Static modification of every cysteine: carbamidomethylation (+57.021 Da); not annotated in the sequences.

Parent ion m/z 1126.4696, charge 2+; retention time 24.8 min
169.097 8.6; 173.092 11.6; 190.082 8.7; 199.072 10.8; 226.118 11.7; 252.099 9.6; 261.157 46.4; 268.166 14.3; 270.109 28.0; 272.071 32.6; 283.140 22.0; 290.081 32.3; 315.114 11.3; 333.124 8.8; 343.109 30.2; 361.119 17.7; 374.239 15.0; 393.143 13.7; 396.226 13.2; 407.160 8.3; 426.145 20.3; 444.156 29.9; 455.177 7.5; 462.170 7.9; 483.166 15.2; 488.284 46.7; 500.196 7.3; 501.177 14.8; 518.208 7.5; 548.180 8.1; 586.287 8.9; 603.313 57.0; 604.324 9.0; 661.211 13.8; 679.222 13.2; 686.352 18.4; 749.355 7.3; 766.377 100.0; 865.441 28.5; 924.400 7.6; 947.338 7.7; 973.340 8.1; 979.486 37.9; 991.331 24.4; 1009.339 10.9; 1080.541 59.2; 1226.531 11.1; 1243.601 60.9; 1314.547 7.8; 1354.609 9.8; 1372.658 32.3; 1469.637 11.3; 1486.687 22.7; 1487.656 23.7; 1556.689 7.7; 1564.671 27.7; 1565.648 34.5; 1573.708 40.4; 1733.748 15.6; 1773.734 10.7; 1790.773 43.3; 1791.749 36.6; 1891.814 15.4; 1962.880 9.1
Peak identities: 261.157 y(2) | 374.239 y(3) | 488.284 y(4) | 603.313 y(5) | 766.377 y(6) | 865.441 y(7) | 979.486 y(8) | 1080.541 y(9) | 1243.601 y(10) | 1372.658 y(11) | 1486.687 y(12) | 1573.708 y(13) | 1733.748 y(14) | 1790.773 y(15) | 1891.814 y(16) | 1962.880 y(17) | 290.081 b(2) | 361.119 b(3) | 462.170 b(4) | 679.222 b(6) | 1009.339 b(9) | 586.287 y(5)-17 | 749.355 y(6)-17 | 1556.689 y(13)-17 | 1773.734 y(15)-17 | 272.071 b(2)-18 | 343.109 b(3)-18 | 444.156 b(4)-18 | 501.177 b(5)-18 | 661.211 b(6)-18 | 991.331 b(9)-18 | 333.124 a(3) | 173.092 int. AT | 393.143 int. YDN | 407.160 int. NEY
Shortlist:
* ECATGCSNEYTNVYDNLNK, 99%
Chemical formula: C91H138N26O37S2
Calculated mass: 2250.9158 Da
Precursor neutral mass: 2250.925 Da

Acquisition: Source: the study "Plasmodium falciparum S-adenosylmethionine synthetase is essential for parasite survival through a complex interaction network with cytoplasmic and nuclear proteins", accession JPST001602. Sample conditions: organism: Plasmodium falciparum; strain: NF54; extract: streptavidin pull-down of biotinylated proteins; method: nanoLC-MS/MS Orbitrap Exploris 480 DDA positive mode. The digest was prepared with trypsin. Note that fragmentation was by HCD.